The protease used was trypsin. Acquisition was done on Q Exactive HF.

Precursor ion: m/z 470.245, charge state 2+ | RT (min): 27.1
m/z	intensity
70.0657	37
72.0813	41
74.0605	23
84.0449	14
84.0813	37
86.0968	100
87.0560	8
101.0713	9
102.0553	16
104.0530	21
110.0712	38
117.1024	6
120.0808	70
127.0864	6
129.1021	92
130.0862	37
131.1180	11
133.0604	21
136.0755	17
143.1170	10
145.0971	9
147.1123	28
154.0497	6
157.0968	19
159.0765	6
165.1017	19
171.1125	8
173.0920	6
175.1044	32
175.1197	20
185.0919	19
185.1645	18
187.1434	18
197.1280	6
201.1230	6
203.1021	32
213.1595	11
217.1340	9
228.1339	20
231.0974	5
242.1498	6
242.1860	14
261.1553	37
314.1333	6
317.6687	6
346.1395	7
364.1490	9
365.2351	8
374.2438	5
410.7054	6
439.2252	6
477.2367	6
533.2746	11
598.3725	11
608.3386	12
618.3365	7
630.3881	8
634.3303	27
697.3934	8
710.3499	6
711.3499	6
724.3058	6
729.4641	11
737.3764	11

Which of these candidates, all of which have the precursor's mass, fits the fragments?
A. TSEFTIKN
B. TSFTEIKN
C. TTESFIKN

C. Matches (b and y ions) = 3 for A, 3 for B and 5 for C.

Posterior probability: 99%
Fragment assignments: 133.06: y1 | 261.16: y2 | 608.34: y5 | 737.38: y6 | 203.10: b2 | 185.09: b2-H2O | 314.13: b3-H2O | 74.06: a1 | 175.10: a2 | 346.14: int. ESF-H2O | 364.15: int. ESF | 477.24: int. ESFI | 84.04: imm(E-H2O) | 84.08: imm(K-NH3) | 86.10: imm(L/I) | 87.06: imm(N) | 102.06: imm(E) | 120.08: imm(F)